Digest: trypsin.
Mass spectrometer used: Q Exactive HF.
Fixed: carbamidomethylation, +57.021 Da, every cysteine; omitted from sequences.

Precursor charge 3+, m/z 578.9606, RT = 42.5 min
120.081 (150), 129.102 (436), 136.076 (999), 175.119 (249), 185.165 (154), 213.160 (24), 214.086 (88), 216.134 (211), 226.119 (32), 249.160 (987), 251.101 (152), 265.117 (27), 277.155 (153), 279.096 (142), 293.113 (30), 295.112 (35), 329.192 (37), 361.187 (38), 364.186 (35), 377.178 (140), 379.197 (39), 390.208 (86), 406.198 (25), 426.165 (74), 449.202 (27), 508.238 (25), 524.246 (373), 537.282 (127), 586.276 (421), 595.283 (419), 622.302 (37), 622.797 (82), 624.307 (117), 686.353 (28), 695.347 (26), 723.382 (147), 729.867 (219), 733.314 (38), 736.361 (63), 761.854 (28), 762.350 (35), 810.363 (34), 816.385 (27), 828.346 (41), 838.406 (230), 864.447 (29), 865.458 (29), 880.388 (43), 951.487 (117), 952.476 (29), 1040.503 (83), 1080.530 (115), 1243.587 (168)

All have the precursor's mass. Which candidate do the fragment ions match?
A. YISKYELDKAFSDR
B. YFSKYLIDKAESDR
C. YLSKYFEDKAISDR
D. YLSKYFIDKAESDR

A, i.e. YISKYELDKAFSDR.

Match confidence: 0.99
Marked peaks:
imm. F	120.08
imm. Y	136.08
y1	175.12
SK internal	216.13
a2	249.16
YE-28 internal	265.12
b2	277.16
YE internal	293.11
SKY-18 internal	361.19
b3	364.19
y3	377.18
SKY internal	379.20
YEL internal	406.20
SKYE internal	508.24
y4	524.25
y5	595.28
y10(2+)	622.30
y11(2+)	686.35
y6	723.38
y12(2+)	729.87
y7	838.41
y8	951.49
y9	1080.53
y10	1243.59
Probable second peptide in the scan: DYFM[Oxidation]PCPGR (2+, m/z 579.74): b2 279.10, y3 329.19, b3 426.17, y5 586.28, y6 733.31